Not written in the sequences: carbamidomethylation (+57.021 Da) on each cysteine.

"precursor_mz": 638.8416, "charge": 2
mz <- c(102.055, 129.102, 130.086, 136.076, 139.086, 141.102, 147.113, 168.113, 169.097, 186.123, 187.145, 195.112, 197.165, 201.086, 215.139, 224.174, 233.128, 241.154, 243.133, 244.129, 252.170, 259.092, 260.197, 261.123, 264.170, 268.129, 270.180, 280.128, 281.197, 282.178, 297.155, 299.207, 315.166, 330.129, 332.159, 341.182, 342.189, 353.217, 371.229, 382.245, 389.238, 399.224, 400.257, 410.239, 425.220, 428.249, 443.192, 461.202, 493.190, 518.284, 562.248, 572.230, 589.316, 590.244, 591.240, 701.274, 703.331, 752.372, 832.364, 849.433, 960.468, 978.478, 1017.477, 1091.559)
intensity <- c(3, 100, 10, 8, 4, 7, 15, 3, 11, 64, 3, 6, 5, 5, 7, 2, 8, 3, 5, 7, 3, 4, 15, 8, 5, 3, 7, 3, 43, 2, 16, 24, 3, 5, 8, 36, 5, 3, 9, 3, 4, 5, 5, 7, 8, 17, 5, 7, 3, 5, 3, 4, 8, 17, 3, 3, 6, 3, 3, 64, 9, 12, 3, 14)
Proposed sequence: GKLEPYAEEIK
Estimated probability: 99%
Modified residues: none; Molecular formula: C58H93N13O19; Calculated monoisotopic mass: 1275.6711 Da; Mass error: -1.9 ppm; Bond coverage: 8 of 10; Order not shown by the fragments: G1-K2, P5-Y6
Fragment ions:
- imm E, 102.055
- y1-H2O, 129.102
- y1-NH3, 130.086
- imm Y, 136.076
- y1, 147.113
- b2-H2O, 168.113
- b2-NH3, 169.097
- b2, 186.123
- int. AE, 201.086
- int. LE-CO, 215.139
- int. PY-CO, 233.128
- int. LE, 243.133
- int. EE, 259.092
- y2, 260.197
- int. PY, 261.123
- b3-H2O, 281.197
- b3-NH3, 282.178
- b3, 299.207
- int. AEE, 330.129
- int. PYA, 332.159
- y3-H2O, 371.229
- y3, 389.238
- a4, 400.257
- b4-H2O, 410.239
- y7²⁺, 425.220
- b4, 428.249
- int. EPYA, 461.202
- int. YAEE, 493.190
- y4, 518.284
- y5, 589.316
- int. PYAEE, 590.244
- int. PYAEEI, 703.331
- y7, 849.433
- y8-H2O, 960.468
- y8, 978.478
- b9, 1017.477
- y9, 1091.559

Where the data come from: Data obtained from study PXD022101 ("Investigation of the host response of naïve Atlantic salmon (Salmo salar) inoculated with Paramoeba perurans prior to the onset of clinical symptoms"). The sample analysed here came from Salmo salar. Sample conditions: material: blood serum. The proteins underwent trypsin digestion. Which instrument and fragmentation? Q Exactive and HCD.